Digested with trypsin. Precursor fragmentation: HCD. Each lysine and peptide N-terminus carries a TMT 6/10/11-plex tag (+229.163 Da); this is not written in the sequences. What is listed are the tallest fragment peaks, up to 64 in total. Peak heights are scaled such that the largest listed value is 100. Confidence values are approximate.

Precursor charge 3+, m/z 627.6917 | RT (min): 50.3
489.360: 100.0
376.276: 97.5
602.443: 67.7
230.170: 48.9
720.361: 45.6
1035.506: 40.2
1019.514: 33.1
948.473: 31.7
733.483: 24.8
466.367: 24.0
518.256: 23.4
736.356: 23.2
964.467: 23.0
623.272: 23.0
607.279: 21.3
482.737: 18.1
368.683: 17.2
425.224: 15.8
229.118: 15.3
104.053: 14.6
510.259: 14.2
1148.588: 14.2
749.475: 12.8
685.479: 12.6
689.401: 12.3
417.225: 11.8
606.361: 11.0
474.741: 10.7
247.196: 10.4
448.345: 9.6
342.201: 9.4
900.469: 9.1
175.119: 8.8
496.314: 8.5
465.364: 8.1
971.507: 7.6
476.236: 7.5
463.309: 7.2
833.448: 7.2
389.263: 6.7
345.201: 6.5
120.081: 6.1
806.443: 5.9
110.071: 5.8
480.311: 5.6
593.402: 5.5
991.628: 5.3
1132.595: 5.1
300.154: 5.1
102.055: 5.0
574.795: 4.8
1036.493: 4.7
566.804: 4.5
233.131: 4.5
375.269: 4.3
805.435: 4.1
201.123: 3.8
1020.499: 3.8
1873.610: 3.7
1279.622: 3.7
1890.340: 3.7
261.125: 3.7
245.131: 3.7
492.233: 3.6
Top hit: DMM(ox)LLDALMLLK
ID confidence: about even
Alternatives: DMMLLDALM(ox)LLK (less likely); DM(ox)MLLDALMLLK (less likely)
Neutral mass: 1880.053 Da
Explained peaks (first sequence): 104.053 [immonium M] | 201.123 [internal-LD-CO] | 229.118 [internal-LD] | 230.170 [whole tag] | 233.131 [internal-M(ox)L-CO] | 245.131 [internal-LM] | 261.125 [internal-M(ox)L] | 300.154 [internal-LDA] | 342.201 [internal-LLD] | 376.276 [y1] | 476.236 [b2] | 489.360 [y2] | 602.443 [y3] | 606.361 [parent-CH4SO+++] | 623.272 [b3] | 733.483 [y4] | 736.356 [b4] | 900.469 [b6-CH4SO] | 964.467 [b6] | 971.507 [b7-CH4SO] | 1035.506 [b7] | 1148.588 [b8] | 1279.622 [b9]